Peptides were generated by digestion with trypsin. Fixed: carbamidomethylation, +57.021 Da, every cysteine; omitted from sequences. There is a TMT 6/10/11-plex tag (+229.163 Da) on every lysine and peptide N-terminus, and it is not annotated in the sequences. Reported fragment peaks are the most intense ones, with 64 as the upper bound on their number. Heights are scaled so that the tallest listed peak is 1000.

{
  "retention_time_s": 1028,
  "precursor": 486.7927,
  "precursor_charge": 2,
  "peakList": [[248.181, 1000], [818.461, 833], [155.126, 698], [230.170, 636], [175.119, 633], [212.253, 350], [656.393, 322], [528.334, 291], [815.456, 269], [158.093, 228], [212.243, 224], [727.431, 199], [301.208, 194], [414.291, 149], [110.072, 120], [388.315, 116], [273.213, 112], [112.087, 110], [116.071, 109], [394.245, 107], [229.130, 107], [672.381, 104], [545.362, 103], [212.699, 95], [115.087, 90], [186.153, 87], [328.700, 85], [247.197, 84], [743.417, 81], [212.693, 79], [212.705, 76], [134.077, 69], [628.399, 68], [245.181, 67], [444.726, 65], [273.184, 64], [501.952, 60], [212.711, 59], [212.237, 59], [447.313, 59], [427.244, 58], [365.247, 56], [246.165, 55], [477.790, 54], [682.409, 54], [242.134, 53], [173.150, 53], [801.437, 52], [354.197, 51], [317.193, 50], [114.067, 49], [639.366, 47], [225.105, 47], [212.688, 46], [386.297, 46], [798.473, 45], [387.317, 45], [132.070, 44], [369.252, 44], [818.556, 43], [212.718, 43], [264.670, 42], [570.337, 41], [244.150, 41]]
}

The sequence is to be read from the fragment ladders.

Since the precursor at m/z 486.7927 has charge 2+, its neutral mass is 971.571 Da.

Stepping through the y ions from the C-terminus, beginning from water plus a proton (19.018):
y1 175.119: +156.101 = R
y3 317.193: +142.074 = perhaps A + A
y ion 672.381: +355.188 = residues left unassigned
Mass difference, last y ion to MH+: 300.20 = A with the terminal +229.16

b series, N-terminal residue first, counted from a proton (1.007):
b1 301.208: +300.201 = A with the terminal +229.16
b2 414.291: +113.083 = L/I
b3 528.334: +114.043 = N
b4 656.393: +128.059 = Q
b5 727.431: +71.038 = A
b6 798.473: +71.042 = A
Delta (MH+ - H2O - last b): 156.09 = R

The peptide ALNQAAR is the match, with a theoretical mass of 971.572 Da. Note that the steps do not separate L from I.

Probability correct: 0.99
Fragment ions:
mz,ion
230.17,whole tag
175.12,y1
656.39,b4
528.33,b3
158.09,y1-NH3
727.43,b5
301.21,b1
414.29,b2
273.21,a1
112.09,immonium R-NH3
229.13,y2-NH3
672.38,y6
628.40,a4
427.24,y4-H2O
477.79,precursor-H2O++
317.19,y3
639.37,b4-NH3
386.30,a2
798.47,b6